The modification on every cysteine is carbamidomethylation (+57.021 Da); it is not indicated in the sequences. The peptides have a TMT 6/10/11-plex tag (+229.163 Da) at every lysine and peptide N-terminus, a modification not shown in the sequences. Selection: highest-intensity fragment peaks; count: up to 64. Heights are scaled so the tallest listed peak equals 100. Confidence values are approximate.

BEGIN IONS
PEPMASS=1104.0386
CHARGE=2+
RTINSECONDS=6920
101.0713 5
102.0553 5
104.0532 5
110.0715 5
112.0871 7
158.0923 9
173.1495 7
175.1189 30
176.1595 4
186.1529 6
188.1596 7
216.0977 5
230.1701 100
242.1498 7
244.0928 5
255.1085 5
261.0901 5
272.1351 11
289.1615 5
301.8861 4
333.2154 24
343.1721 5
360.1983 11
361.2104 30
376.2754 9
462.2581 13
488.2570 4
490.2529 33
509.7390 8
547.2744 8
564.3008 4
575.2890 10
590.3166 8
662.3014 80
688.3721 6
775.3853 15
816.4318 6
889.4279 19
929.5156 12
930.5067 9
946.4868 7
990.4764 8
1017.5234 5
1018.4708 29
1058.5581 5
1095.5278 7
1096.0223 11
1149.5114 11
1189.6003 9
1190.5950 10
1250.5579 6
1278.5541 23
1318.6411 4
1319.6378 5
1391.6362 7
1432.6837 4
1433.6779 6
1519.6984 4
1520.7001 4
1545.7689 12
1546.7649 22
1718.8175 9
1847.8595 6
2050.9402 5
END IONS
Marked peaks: 175.1189 [y1 +R], 289.1615 [y2 +N], 360.1983 [y3 +A], 488.2570 [y4 +Q], 575.2890 [y5 +S], 688.3721 [y6 +L], 816.4318 [y7 +Q], 929.5156 [y8 +I], 1058.5581 [y9 +E], 1189.6003 [y10 +M], 1318.6411 [y11 +E], 1432.6837 [y12 +N], 1545.7689 [y13 +L], 361.2104 [b1 +M], 490.2529 [b2 +E], 547.2744 [b3 +G], 662.3014 [b4 +D], 775.3853 [b5 +L], 889.4279 [b6 +N], 1018.4708 [b7 +E], 1149.5114 [b8 +M], 1278.5541 [b9 +E], 1391.6362 [b10 +I], 1519.6984 [b11 +Q], 1847.8595 [b14 +LSQ], 158.0923 [y1-NH3], 272.1351 [y2-NH3], 343.1721 [y3-NH3], 333.2154 [a1], 462.2581 [a2], 990.4764 [a7], 1250.5579 [a9], 1095.5278 [precursor-NH3++], 216.0977 [internal-SQ], 242.1498 [internal-IQ], 244.0928 [internal-NE], 261.0901 [internal-EM], 101.0713 [Imm-Q], 102.0553 [Imm-E], 104.0532 [Imm-M], 112.0871 [Imm-R-NH3], 230.1701 [tag ion], 1096.0223 [precursor-NH3++ 13C], 1190.5950 [y10 13C], 1319.6378 [y11 13C], 1433.6779 [y12 13C], 1520.7001 [b11 13C], 1546.7649 [y13 13C]
Best match: MEGDLNEMEIQLSQANR
Estimated probability: 99%
Modified residues: only the fixed ones; Calculated monoisotopic mass: 2206.0561 Da; Error: +3.0 ppm; Intensity explained: 87%; Residues whose order the peaks leave open: none

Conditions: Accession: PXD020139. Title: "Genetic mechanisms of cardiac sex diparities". The sample was obtained from Mus musculus. Recorded for this sample: material: heart; mixed conditions: sexes and strains or genotypes in one TMT set; fraction: 3. The proteins were cleaved with trypsin. The mass spectrometer used was Q Exactive HF, with HCD as the fragmentation method.